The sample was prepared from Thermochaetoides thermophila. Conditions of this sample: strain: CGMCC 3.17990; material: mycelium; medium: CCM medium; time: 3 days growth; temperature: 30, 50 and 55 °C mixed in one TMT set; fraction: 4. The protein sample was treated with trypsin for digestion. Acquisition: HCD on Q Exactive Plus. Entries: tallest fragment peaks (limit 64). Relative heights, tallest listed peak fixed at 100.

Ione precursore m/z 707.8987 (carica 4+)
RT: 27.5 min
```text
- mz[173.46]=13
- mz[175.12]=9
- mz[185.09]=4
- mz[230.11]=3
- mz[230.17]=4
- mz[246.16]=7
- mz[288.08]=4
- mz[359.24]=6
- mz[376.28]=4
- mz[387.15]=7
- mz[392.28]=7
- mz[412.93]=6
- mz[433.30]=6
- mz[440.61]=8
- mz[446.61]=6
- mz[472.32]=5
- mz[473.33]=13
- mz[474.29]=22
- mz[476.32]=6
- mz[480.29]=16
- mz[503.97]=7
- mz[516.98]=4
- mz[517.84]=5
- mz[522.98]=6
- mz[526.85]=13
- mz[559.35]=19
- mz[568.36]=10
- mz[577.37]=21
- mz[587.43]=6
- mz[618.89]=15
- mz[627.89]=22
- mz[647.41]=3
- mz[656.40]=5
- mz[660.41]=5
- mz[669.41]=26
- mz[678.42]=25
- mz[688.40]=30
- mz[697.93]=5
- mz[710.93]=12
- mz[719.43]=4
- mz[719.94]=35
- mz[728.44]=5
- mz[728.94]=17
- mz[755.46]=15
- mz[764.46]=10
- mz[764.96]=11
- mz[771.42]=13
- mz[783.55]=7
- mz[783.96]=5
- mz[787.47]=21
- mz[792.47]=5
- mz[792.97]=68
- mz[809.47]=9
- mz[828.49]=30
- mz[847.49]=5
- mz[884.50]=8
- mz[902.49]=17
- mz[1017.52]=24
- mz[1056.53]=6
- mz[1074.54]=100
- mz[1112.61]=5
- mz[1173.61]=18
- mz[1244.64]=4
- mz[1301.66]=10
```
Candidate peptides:
1. [TMT6plex]-K[TMT6plex]PVPATTTTTAGAVGDDVESILAR [secure, 99%]
Mods: a TMT 6/10/11-plex tag on the N-terminus and a TMT 6/10/11-plex tag on K1
Chemical formula: C117[13C]8H212N30[15N]2O41
Calculated monoisotopic mass: 2827.5697 Da
Mass error: -1.4 ppm
Bond coverage: 21 of 23
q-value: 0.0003
Protein match: MICOS complex subunit MIC60 (CTHT_0073820, G0SHY5)
Position in protein: 608-631
Species: Chaetomium thermophilum
Measured neutral mass: 2827.566 Da
Residues whose order the peaks leave open: P2-V3, P4-A5
Peak annotations: 175.12 y1 | 230.11 internal TAG | 230.17 whole tag | 246.16 y2 | 288.08 internal GDD | 359.24 y3 | 387.15 internal VGDD | 392.28 b3++ | 472.32 y4 | 476.32 b5++ | 517.84 b6-H2O++ | 526.85 b6++ | 559.35 y5 | 568.36 b7-H2O++ | 577.37 b7++ | 587.43 b1 | 618.89 b8-H2O++ | 627.89 b8++ | 669.41 b9-H2O++ | 678.42 b9++ | 688.40 y6 | 719.94 b10-H2O++ | 728.94 b10++ | 755.46 b11-H2O++ | 764.46 b11++ | 764.96 b11++ isotope | 783.55 b3 | 783.96 b12-H2O++ | 787.47 y7 | 792.97 b12++ | 828.49 b13++ | 902.49 y8 | 1017.52 y9 | 1056.53 y10-H2O | 1074.54 y10 | 1173.61 y11 | 1244.64 y12 | 1301.66 y13